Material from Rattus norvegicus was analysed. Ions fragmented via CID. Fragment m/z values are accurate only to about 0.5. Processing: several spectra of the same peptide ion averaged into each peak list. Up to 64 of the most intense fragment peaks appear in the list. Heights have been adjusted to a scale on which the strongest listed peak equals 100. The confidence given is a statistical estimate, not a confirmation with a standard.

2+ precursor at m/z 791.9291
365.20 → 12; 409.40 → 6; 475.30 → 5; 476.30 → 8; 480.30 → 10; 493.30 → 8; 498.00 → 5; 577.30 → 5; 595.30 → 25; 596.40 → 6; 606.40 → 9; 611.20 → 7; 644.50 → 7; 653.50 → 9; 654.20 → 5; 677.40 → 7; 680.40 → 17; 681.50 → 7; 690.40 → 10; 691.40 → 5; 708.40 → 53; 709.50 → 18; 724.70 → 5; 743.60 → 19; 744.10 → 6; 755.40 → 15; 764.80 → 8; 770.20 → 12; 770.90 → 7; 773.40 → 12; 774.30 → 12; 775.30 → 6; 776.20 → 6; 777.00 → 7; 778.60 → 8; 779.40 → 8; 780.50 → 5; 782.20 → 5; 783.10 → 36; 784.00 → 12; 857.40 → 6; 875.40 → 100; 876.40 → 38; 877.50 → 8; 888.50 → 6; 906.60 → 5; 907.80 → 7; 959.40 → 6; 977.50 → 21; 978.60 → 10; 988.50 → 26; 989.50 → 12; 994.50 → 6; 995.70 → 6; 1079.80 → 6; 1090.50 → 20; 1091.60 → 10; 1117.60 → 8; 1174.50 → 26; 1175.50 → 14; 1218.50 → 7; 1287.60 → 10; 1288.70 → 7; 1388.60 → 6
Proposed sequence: PPTLGEIPTAIQSMK
Match probability: 0.99
Modifications: none | Chemical formula: C70H119N17O22S | Calculated monoisotopic mass: 1581.8436 Da | Cleavages seen: 12 of 14 | Residues whose order the peaks leave open: S13-K15
Labelled peaks: {"365.20": "y(3)", "493.30": "y(4)", "606.40": "y(5)", "677.40": "y(6)", "778.60": "y(7)", "875.40": "y(8)", "988.50": "y(9)", "1117.60": "y(10)", "1174.50": "y(11)", "644.50": "y(12)^2+", "1388.60": "y(13)", "743.60": "y(14)^2+", "595.30": "b(6)", "708.40": "b(7)", "906.60": "b(9)", "977.50": "b(10)", "1090.50": "b(11)", "1218.50": "b(12)", "475.30": "y(4)-18", "476.30": "y(4)-17", "857.40": "y(8)-18", "577.30": "b(6)-18", "690.40": "b(7)-18", "888.50": "b(9)-18", "959.40": "b(10)-18", "680.40": "a(7)", "1287.60": "y(12) or b(13)-18", "783.10": "precursor-18^2+", "596.40": "b(6) isotope", "691.40": "b(7)-18 isotope", "709.50": "b(7) isotope", "876.40": "y(8) isotope", "978.60": "b(10) isotope", "989.50": "y(9) isotope", "1091.60": "b(11) isotope", "1175.50": "y(11) isotope"}